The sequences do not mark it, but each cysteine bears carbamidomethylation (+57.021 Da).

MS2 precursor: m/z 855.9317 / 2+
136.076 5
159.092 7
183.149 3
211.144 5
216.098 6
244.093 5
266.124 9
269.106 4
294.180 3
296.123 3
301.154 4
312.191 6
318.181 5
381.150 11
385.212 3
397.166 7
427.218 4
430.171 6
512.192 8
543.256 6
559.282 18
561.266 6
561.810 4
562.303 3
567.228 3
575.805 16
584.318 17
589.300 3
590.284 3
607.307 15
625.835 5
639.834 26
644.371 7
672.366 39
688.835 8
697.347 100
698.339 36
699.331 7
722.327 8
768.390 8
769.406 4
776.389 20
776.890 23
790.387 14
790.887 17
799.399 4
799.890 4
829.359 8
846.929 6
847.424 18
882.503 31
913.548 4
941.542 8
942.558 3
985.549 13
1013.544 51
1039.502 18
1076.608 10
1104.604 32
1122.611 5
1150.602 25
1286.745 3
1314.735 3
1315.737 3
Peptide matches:
* RSVSELPIMHQDWL | 99%
Modified residues: none
Calculated monoisotopic mass: 1709.8559 Da
Precursor mass error: -4.1 ppm
Matched intensity: 68%
Bond coverage: 9 of 13
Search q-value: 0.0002
Measured neutral mass: 1709.849 Da
Residues whose order the peaks leave open: R1-E5
Fragment assignments: imm(W) at 159.092, int LP-CO at 183.149, int LP at 211.144, int QD-CO at 216.098, int QD at 244.093, int HQ at 266.124, int MH at 269.106, y_2 at 318.181, int HQD at 381.150, b_7^2 at 385.212, int MHQ at 397.166, int SELP at 427.218, int QDW at 430.171, int MHQD at 512.192, y_4-H2O at 543.256, b_5 at 559.282, y_4 at 561.266, int HQDW at 567.228, b_10^2 at 575.805, b_11^2 at 639.834, a_6 at 644.371, b_6 at 672.366, b_12-NH3^2 at 688.835, b_12^2 at 697.347, int PIMHQD at 722.327, b_13^2 at 790.387, b_13^2 M+1 at 790.887, y_6 at 829.359, p-H2O^2 at 846.929, p-NH3^2 at 847.424, b_8 at 882.503, a_9 at 985.549, b_9 at 1013.544, y_8 at 1039.502, a_10 at 1122.611, b_10 at 1150.602
Likely interfering peptide: TLERTINLYPLTNY, 2+, precursor 855.96. Ions: y_2 at 296.123, y_5 at 607.307, b_8 at 941.542, b_9 at 1104.604, b_11 at 1314.735

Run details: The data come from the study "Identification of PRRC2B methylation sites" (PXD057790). This sample is of Homo sapiens origin. Conditions of this sample: strain: HEK 293T; extract: chymotrypsin digest. Proteolytic enzyme: chymotrypsin. The instrument in this experiment was Q Exactive; ions were fragmented by HCD.